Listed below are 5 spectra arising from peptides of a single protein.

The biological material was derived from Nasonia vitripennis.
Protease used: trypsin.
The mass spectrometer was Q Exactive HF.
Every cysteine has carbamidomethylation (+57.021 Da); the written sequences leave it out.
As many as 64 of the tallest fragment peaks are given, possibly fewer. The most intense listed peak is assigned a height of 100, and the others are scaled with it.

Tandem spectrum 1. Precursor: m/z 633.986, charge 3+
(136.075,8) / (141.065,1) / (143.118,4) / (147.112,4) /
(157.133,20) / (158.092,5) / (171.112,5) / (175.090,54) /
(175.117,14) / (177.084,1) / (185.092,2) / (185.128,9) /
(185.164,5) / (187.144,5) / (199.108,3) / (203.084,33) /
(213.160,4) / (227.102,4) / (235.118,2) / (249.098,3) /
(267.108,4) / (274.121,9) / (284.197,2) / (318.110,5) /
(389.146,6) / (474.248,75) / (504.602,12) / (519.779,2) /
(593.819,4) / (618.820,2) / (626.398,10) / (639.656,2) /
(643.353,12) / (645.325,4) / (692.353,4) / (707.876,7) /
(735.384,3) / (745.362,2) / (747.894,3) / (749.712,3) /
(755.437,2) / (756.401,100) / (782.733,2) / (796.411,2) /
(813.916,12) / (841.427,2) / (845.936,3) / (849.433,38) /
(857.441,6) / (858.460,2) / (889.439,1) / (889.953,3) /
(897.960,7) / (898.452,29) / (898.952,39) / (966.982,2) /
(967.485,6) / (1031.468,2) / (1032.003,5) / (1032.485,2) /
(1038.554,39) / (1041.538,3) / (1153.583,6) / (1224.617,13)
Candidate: AMADPEVQSILRDPAMR
Probability correct: 99%
Matched peaks:
158.092: y1-17
175.090: a2
175.117: y1
199.108: int. PE-28
203.084: b2
227.102: int. PE
274.121: b3
318.110: int. MAD
389.146: b4
474.248: y4
593.819: y10^2
643.353: y11^2
707.876: y12^2
747.894: y13-17^2
756.401: y13^2
813.916: y14^2
841.427: y7-17
849.433: y15^2
858.460: y7
1041.538: y9-17

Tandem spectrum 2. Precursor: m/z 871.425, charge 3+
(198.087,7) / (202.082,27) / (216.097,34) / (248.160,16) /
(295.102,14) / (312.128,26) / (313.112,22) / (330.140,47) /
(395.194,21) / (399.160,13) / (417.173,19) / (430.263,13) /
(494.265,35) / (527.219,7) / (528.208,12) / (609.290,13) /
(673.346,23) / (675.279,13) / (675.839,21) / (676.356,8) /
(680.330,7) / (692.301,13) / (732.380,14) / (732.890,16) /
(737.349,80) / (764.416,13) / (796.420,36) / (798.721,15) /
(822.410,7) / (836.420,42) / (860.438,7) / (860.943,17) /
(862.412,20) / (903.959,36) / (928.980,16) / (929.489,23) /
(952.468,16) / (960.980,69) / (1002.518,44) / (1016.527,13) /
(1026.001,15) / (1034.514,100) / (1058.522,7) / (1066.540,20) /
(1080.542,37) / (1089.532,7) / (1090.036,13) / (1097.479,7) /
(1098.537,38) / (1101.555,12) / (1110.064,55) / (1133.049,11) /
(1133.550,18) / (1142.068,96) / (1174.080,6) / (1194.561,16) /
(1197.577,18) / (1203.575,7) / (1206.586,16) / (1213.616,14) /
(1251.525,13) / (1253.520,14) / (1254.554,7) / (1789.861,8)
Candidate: NSQSQFNSQGALRNPFVGADVM(+15.99)TK
Probability correct: 99%
Matched peaks:
198.087: int. SQ-18
202.082: b2
216.097: int. SQ
248.160: y2
312.128: b3-18
313.112: b3-17
330.140: b3
395.194: y3
399.160: b4-18
417.173: b4
430.263: y4-64
494.265: y4
527.219: b5-18
528.208: b5-17
609.290: y5
673.346: y7-64
675.279: b6-17
675.839: y12^2
680.330: y6
692.301: b6
732.380: y13^2
737.349: y7
764.416: y15-64^2
796.420: y15^2
836.420: y8
860.438: y16^2
903.959: y17^2
928.980: y18-64^2
929.489: y18-64^2 M+1
952.468: y18-17^2
960.980: y18^2
1002.518: y19-64^2
1026.001: y19-17^2
1034.514: y19^2
1066.540: y20-64^2
1080.542: y10
1089.532: y20-18^2
1090.036: y20-17^2
1098.537: y20^2
1110.064: y21-64^2
1133.049: y21-18^2
1133.550: y21-17^2
1142.068: y21^2
1194.561: y11
1197.577: y22-17^2
1789.861: y17-17

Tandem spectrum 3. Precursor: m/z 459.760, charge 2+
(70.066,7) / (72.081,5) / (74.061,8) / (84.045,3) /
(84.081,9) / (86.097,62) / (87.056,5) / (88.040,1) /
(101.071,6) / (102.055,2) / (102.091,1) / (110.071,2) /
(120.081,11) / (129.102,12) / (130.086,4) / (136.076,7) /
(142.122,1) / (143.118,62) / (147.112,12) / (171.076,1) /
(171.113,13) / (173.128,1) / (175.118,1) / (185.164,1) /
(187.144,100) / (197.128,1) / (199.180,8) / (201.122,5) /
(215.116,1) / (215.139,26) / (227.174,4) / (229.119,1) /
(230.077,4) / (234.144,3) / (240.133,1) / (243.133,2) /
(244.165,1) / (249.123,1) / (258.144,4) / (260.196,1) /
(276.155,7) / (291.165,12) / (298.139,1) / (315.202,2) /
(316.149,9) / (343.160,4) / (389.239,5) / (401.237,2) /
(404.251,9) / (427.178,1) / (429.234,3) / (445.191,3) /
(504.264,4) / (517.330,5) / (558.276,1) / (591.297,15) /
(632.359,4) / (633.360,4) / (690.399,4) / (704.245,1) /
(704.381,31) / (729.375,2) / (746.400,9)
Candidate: TLLSDIEK
Probability correct: 99%
Matched peaks:
74.061: a1
84.045: E-18 immonium
84.081: K-17 immonium
86.097: L/I immonium
88.040: D immonium
102.055: E immonium
129.102: y1-18
130.086: y1-17
147.112: y1
173.128: int. LS-28
187.144: a2
197.128: b2-18
199.180: int. LL-28
201.122: int. LS
215.139: b2
227.174: int. LL
229.119: int. DI
243.133: int. IE
258.144: y2-18
276.155: y2
298.139: int. LSD-18
316.149: int. LSD
389.239: y3
429.234: int. LLSD
445.191: int. SDIE
504.264: y4
591.297: y5
704.381: y6

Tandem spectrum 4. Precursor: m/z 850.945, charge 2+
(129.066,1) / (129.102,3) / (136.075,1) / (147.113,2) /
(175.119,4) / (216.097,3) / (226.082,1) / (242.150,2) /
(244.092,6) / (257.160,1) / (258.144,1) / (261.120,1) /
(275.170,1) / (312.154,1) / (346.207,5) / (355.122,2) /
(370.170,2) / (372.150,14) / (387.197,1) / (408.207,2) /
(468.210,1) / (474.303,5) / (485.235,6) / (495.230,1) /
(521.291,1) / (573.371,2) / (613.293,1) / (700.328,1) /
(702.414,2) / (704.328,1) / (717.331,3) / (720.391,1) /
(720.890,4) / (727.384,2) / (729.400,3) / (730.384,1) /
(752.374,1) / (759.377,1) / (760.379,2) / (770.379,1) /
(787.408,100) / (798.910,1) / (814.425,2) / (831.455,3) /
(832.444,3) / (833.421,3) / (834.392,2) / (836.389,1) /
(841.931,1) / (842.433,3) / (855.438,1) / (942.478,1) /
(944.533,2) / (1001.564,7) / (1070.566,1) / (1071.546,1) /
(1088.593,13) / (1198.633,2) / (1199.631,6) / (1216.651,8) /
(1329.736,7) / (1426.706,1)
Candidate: NEQLQSGLEEVKAQK
Probability correct: 99%
Matched peaks:
129.102: y1-18
147.113: y1
216.097: a2
226.082: b2-18
242.150: int. QL
244.092: b2
257.160: y2-18
258.144: y2-17
275.170: y2
346.207: y3
355.122: b3-17
372.150: b3
468.210: b4-17
474.303: y4
485.235: b4
573.371: y5
613.293: b5
700.328: b6
702.414: y6
720.391: y13-18^2
720.890: y13-17^2
729.400: y13^2
814.425: y7-17
831.455: y7
841.931: prec-18^2
842.433: prec-17^2
944.533: y8
1001.564: y9
1088.593: y10
1198.633: y11-18
1199.631: y11-17
1216.651: y11
1329.736: y12
1426.706: b13

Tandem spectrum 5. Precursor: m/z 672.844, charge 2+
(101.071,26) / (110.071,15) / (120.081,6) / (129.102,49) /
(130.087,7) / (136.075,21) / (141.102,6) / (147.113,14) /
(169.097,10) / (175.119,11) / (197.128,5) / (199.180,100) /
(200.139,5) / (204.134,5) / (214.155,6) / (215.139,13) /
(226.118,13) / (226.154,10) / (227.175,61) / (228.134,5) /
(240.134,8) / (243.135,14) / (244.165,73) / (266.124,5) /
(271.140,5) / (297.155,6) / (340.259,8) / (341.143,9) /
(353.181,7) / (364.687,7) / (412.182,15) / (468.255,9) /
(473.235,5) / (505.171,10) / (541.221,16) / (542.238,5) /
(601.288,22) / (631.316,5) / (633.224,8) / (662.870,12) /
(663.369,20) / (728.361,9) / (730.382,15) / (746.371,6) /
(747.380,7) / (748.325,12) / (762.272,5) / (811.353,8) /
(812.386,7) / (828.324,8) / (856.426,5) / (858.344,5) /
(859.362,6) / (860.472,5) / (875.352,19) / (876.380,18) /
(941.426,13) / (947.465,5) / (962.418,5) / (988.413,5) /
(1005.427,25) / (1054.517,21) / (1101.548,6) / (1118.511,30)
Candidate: LILEQM(+15.99)QNDPK
Probability correct: 99%
Matched peaks:
101.071: Q immonium
129.102: y1-18
130.087: y1-17
147.113: y1
199.180: a2
215.139: int. LE-28
226.154: y2-18
227.175: b2
243.135: int. LE
244.165: y2
340.259: b3
473.235: y4
505.171: int. M(+15.99)QND
601.288: y5
748.325: y6
812.386: y7-64
859.362: y7-17
876.380: y7
941.426: y8-64
988.413: y8-17
1005.427: y8
1054.517: y9-64
1118.511: y9

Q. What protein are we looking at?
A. Stress-induced-phosphoprotein 1 (100119701, A0A7M7G5E0).

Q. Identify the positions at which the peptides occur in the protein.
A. NEQLQSGLEEVKAQK (105-119), NSQSQFNSQGALRNPFVGADVMTK (120-143), TLLSDIEK (346-353), AMADPEVQSILRDPAMR (495-511), LILEQMQNDPK (512-522).

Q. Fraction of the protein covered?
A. 14% (75 of 549 residues).